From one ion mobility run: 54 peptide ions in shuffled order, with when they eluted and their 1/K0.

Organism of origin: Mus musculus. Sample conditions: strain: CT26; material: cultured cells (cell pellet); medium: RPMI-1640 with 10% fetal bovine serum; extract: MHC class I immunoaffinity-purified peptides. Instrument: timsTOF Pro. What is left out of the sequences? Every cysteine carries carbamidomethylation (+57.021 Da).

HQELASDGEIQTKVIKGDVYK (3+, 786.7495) RT 14.8 min; 1/K0 = 1.055
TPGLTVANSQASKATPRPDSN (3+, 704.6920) RT 13.1 min; 1/K0 = 1.001
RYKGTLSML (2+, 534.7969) RT 14.6 min; 1/K0 = 0.932
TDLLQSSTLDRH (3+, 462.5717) RT 15.4 min; 1/K0 = 0.774
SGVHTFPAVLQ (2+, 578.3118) RT 19.8 min; 1/K0 = 0.899
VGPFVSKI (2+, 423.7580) RT 17.6 min; 1/K0 = 0.776
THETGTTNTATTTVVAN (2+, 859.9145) RT 11.5 min; 1/K0 = 1.109
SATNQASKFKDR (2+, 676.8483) RT 3.7 min; 1/K0 = 1.015
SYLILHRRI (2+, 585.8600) RT 13.2 min; 1/K0 = 0.967
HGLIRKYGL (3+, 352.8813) RT 11.5 min; 1/K0 = 0.751
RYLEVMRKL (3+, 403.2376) RT 14.1 min; 1/K0 = 0.762
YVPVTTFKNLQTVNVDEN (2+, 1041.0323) RT 22.3 min; 1/K0 = 1.204
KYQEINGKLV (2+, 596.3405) RT 12.3 min; 1/K0 = 0.942
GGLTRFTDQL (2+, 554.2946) RT 19.7 min; 1/K0 = 0.878
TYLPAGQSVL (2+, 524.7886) RT 22.9 min; 1/K0 = 0.865
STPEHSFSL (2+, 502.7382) RT 15.9 min; 1/K0 = 0.859
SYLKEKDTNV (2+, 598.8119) RT 10.2 min; 1/K0 = 0.946
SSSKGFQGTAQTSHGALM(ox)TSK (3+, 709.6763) RT 9.7 min; 1/K0 = 1.001
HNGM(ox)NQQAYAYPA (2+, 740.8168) RT 11.8 min; 1/K0 = 1.031
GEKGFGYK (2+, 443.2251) RT 3.3 min; 1/K0 = 0.813
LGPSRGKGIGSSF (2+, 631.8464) RT 12.9 min; 1/K0 = 0.977
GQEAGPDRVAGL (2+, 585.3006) RT 14.6 min; 1/K0 = 0.913
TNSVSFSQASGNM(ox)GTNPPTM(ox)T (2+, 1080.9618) RT 16.3 min; 1/K0 = 1.206
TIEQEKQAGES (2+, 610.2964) RT 2.5 min; 1/K0 = 0.926
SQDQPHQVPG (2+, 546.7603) RT 8.6 min; 1/K0 = 0.859
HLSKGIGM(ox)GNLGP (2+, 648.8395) RT 12.4 min; 1/K0 = 0.985
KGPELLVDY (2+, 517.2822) RT 20.5 min; 1/K0 = 0.848
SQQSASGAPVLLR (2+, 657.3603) RT 15.4 min; 1/K0 = 1.006
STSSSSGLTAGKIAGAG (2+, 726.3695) RT 13.5 min; 1/K0 = 1.026
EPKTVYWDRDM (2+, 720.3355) RT 15.8 min; 1/K0 = 1.019
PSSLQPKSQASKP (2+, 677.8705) RT 9.3 min; 1/K0 = 1.007
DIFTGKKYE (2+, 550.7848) RT 15.9 min; 1/K0 = 0.894
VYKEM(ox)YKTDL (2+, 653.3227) RT 11.8 min; 1/K0 = 0.991
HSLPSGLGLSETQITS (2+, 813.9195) RT 20.7 min; 1/K0 = 1.093
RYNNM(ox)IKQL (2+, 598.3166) RT 10.3 min; 1/K0 = 0.915
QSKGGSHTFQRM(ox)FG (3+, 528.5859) RT 8.6 min; 1/K0 = 0.822
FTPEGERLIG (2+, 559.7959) RT 17.5 min; 1/K0 = 0.894
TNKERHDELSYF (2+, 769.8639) RT 13.2 min; 1/K0 = 1.058
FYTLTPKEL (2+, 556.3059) RT 21.2 min; 1/K0 = 0.912
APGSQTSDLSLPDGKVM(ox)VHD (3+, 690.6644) RT 17.4 min; 1/K0 = 0.960
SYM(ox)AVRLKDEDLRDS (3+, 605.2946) RT 13.2 min; 1/K0 = 0.890
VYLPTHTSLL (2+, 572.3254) RT 21.9 min; 1/K0 = 0.912
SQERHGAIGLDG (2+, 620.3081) RT 10.0 min; 1/K0 = 0.939
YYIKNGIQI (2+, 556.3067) RT 19.4 min; 1/K0 = 0.930
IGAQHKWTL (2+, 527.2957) RT 13.3 min; 1/K0 = 0.903
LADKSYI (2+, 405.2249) RT 19.7 min; 1/K0 = 0.777
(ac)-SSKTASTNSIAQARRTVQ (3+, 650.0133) RT 11.8 min; 1/K0 = 0.941
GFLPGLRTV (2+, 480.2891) RT 22.4 min; 1/K0 = 0.829
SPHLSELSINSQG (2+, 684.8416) RT 17.2 min; 1/K0 = 0.990
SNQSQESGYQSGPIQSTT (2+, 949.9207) RT 14.5 min; 1/K0 = 1.146
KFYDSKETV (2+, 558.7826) RT 11.1 min; 1/K0 = 0.891
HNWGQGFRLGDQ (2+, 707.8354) RT 17.4 min; 1/K0 = 0.987
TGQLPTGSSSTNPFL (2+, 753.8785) RT 24.0 min; 1/K0 = 1.028
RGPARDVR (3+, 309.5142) RT 9.8 min; 1/K0 = 0.709